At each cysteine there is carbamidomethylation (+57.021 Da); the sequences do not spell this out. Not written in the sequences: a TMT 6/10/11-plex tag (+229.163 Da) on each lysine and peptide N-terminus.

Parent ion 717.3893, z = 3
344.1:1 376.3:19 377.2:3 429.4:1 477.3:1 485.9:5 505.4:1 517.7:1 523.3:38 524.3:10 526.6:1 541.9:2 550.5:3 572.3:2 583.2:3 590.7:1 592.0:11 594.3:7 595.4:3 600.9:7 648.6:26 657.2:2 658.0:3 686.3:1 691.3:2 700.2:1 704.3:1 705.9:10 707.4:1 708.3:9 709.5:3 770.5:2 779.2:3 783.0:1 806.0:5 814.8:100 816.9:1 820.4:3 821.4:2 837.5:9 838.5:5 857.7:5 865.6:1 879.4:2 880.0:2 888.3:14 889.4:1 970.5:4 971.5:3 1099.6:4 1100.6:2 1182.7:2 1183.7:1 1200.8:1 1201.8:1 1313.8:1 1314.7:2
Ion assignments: 376.3: y1 | 523.3: y2 | 594.3: y3 | 708.3: y4 | 837.5: y5 | 970.5: b7 | 485.9: b7++ | 1099.6: b8 | 550.5: b8++ | 600.9: b9++ | 779.2: b12++ | 814.8: b13++ | 888.3: b14++ | 820.4: y5-NH3 | 592.0: b9-H2O++ | 648.6: b10-H2O++ | 377.2: y1 iso1 | 524.3: y2 iso1 | 595.4: y3 iso1 | 709.5: y4 iso1 | 821.4: y5-NH3 iso1 | 838.5: y5 iso1 | 971.5: b7 iso1 | 1100.6: b8 iso1
Proposed peptide: NDINGNIETLENAFK
Reliability: high, 99%
Competing matches: none
Theoretical neutral mass: 2149.1421 Da
Precursor error: +1.8 ppm
Share of listed intensity explained: 82%
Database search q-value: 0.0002
From protein: Glycolipid transfer protein (PAPYR_5931, A0ABQ8UIY4)
Species: Paratrimastix pyriformis
Order not shown by the fragments: N1-I7

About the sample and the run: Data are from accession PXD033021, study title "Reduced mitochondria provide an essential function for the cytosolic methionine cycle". Taxon: Paratrimastix pyriformis. Experimental condition: material: cells; tmt channels: differential centrifugation subcellular fractions (LOPIT). The digesting enzyme was trypsin. Spectra from Orbitrap Fusion, fragmentation method CID. Fragment m/z values are accurate only to about 0.5.